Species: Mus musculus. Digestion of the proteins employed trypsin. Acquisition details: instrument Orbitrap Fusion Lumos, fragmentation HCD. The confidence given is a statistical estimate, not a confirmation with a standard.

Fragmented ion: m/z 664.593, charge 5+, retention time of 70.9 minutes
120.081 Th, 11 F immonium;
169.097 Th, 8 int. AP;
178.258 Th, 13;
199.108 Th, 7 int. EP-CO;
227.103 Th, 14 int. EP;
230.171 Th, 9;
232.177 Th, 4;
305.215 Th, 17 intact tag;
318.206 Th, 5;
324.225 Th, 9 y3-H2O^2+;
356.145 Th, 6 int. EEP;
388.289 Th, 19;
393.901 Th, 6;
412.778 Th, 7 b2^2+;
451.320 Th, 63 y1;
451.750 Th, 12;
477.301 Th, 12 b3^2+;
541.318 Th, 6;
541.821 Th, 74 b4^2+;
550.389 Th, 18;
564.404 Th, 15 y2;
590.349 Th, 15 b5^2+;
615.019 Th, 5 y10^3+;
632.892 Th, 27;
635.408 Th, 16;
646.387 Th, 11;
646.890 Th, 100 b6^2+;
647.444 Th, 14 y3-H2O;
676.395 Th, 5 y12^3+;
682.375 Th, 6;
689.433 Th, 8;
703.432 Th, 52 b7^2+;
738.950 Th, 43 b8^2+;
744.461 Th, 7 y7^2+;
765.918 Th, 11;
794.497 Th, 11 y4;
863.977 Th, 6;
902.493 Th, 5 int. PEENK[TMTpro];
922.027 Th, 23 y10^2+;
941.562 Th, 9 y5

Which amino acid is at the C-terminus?
K, lysine.

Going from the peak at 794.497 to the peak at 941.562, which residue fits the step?
Difference 147.065, in line with phenylalanine (F) (residue mass 147.068).

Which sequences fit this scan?
[TMTpro]-SK[TMTpro]EEPLLAPEENK[TMTpro]FETLK[TMTpro], high

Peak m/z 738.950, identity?
You are looking at b8^2+ at m/z 738.950, which corresponds to the first 8 residues (SKEEPLLA), charge 2+.

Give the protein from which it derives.
Protein phosphatase 1 regulatory subunit 3A (Ppp1r3a, Q99MR9), residues 263 to 280.